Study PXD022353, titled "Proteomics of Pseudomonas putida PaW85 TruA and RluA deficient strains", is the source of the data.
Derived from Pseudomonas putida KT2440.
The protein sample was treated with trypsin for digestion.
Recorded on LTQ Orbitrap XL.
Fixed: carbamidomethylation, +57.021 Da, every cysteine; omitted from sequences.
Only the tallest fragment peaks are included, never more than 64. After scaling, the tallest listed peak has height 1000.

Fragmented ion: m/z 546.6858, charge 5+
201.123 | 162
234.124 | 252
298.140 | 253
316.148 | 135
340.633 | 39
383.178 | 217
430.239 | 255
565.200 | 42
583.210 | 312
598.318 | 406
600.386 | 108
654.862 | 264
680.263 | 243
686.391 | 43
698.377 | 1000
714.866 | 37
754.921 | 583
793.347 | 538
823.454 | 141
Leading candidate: SQHDDPLLDSLLSLCVLHQKPASR (very likely, 90%)
Mods: only the fixed ones
Monoisotopic mass: 2728.3966 Da
Intensity explained: 88%
Cleavages seen: 10 of 23
Protein: Toxin secretion ATP-binding protein (paxB, Q88RG3)
Position in protein: 16-39
Species: Pseudomonas putida
Stretches of unproven order: S1-D5, L8-L11, C15-L17, Q19-K20, P21-R24
Peak identities: 430.239: y_4; 686.391: y_6; 823.454: y_7; 598.318: y_10++; 654.862: y_11++; 698.377: y_12++; 754.921: y_13++; 583.210: b_5; 680.263: b_6; 340.633: b_6++; 793.347: b_7; 565.200: b_5-H2O; 201.123: int SL; 298.140: int LDS-H2O; 316.148: int LDS